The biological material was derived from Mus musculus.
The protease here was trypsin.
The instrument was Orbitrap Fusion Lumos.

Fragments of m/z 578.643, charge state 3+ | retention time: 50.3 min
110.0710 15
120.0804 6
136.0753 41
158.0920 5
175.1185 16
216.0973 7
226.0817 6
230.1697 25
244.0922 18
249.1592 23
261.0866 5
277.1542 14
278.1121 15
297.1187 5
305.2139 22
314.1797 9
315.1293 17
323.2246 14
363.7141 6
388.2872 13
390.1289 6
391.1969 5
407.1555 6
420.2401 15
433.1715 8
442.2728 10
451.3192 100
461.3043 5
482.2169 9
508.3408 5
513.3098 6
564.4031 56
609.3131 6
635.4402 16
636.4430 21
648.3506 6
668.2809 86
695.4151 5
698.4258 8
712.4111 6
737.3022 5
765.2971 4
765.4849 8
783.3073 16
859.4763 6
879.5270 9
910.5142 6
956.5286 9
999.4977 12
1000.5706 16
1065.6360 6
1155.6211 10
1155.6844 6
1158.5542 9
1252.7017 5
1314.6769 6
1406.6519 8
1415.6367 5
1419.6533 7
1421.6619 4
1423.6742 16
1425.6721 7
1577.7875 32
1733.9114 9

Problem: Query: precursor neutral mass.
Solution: Neutral mass = 3 × (m/z − 1.00728) = 1732.907 Da.

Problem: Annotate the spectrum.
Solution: 175.1185 (y1+ +R); 482.2169 (y3+ +C[+57.0215]F); 668.2809 (y5+ +GE); 783.3073 (y6+ +N[+0.9840]); 1314.6769 (y8+ +VK[+304.2071]); 420.2401 (b1+ +[+304.2071]-D); 1252.7017 (b6+); 158.0920 (y1-NH3+); 765.2971 (y6-H2O+); 1733.9114 (parent+); 120.0804 (immonium F); 305.2139 (tag ion)

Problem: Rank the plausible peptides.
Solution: [+304.2071]-DVK[+304.2071]N[+0.9840]GEC[+57.0215]FR
How sure: very strong

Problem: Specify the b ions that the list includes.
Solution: b1 and b6.

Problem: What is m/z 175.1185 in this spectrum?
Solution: Ion y1+ is the peak at m/z 175.1185: the last residue (R), charge 1+.

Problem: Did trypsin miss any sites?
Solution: Uncut after K3; total 1.